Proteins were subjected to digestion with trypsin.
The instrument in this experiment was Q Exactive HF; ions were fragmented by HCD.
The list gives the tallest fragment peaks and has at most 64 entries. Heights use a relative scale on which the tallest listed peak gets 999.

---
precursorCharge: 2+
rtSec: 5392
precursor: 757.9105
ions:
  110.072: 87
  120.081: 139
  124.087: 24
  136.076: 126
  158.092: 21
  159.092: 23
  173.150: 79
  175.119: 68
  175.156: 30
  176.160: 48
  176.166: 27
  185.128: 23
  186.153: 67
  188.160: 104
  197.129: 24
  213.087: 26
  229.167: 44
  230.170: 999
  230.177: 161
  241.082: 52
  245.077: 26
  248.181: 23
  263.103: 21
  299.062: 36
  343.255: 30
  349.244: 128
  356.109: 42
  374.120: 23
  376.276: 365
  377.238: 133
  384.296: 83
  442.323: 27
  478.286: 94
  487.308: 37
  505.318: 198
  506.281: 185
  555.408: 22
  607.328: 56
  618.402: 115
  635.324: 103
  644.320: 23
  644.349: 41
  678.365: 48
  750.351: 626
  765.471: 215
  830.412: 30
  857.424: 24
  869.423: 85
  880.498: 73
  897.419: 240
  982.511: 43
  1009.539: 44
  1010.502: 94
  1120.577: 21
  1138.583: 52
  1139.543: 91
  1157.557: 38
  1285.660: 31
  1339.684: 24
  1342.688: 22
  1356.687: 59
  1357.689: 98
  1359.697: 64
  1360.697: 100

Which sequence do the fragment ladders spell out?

The precursor sits at m/z 757.9105 with charge 2+, so the neutral mass is 1513.806 Da.

Starting from water plus a proton (19.018), the y series reads from the C-terminus:
y1 376.276: +357.258 = K(+229.16)
y2 505.318: +129.042 = E
y3 618.402: +113.084 = L/I
y4 765.471: +147.069 = F
y5 880.498: +115.027 = D
y6 1009.539: +129.041 = E
y7 1138.583: +129.044 = E
Whole peptide (MH+) minus the last y ion: 376.23 = F with the terminal +229.16

b ladder as read from the N-terminus, with a proton (1.007) as the base:
b1 377.238: +376.231 = F with the terminal +229.16
b2 506.281: +129.043 = E
b3 635.324: +129.043 = E
b4 750.351: +115.027 = D
b5 897.419: +147.068 = F
b6 1010.502: +113.083 = L/I
b7 1139.543: +129.041 = E
The whole peptide (MH+ - H2O) lies 357.26 above the last b ion, matching K(+229.16)

Sequence matched: (+229.16)-FEEDFIEK(+229.16) (theoretical mass 1513.807 Da). Caveat: nothing in these steps tells L from I.

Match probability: 99%
Fragment assignments:
mz,ion
376.276,y1 +K(+229.16)
505.318,y2 +E
618.402,y3 +I
765.471,y4 +F
880.498,y5 +D
1009.539,y6 +E
1138.583,y7 +E
377.238,b1 +(+229.16)-F
506.281,b2 +E
635.324,b3 +E
750.351,b4 +D
897.419,b5 +F
1010.502,b6 +I
1139.543,b7 +E
487.308,y2-H2O
1120.577,y7-H2O
349.244,a1
478.286,a2
607.328,a3
869.423,a5
982.511,a6
245.077,internal ED
263.103,internal DF
356.109,internal EED-H2O
374.120,internal EED
120.081,F immonium
230.170,whole tag